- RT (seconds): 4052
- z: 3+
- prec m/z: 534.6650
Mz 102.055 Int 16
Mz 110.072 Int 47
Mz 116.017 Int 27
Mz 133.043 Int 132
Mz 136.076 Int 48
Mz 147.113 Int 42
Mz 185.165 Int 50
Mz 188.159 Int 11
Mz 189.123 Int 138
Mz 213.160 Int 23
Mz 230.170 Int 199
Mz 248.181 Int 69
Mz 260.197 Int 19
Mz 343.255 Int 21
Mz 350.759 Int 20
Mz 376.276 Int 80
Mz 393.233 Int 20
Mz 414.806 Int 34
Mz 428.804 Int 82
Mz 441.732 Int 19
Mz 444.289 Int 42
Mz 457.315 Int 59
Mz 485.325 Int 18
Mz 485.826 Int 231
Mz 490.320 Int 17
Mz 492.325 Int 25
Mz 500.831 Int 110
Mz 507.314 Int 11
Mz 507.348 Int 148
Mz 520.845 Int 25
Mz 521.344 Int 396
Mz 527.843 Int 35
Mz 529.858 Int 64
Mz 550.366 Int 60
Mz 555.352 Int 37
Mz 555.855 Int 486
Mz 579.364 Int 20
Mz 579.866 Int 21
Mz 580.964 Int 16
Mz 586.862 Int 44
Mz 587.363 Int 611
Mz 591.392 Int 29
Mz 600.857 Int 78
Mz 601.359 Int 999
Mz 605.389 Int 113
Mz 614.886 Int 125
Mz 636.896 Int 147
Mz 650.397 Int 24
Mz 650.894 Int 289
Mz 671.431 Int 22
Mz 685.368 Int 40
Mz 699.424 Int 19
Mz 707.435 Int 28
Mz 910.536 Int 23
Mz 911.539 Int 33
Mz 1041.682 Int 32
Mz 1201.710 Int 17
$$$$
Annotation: 133.043: C(cam) immonium | 185.165: int(VL-CO) | 189.123: y2 | 213.160: int(VL) | 230.170: cleaved tag | 343.255: b1 | 350.759: b2++ | 428.804: b4++ | 457.315: b5++ | 485.826: b6++ | 521.344: b7++ | 601.359: b8++ | 650.894: b9++ | 707.435: b10++ | 1041.682: b7 | 1201.710: b8
Peptide call: (tmt)-IK(tmt)GVGGAC(cam)VLVA
Estimated confidence: 0.99
Also possible: none close
Elemental formula: C66[13C]8H130N16[15N]2O18S
Precursor mass error: -0.5 ppm
Matched intensity: 49%
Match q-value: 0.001
From protein: Large ribosomal subunit protein uL15 (Rpl27a, P14115)
Position in protein: 137-148
Taxon: Mus musculus
Precursor neutral mass: 1600.973 Da
Stretches of unproven order: G3-V4, V11-A12

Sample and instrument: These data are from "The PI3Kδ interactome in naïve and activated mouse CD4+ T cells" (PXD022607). The analysed material came from Mus musculus. Conditions of this sample: material: CD4+ T cell blasts; extract: streptavidin affinity purification; mixed: p110δ-AviTag vs control pull-down, unstimulated vs TCR-stimulated. Cleaved with trypsin. Instrument used: Q Exactive Plus. Fragmentation used: HCD.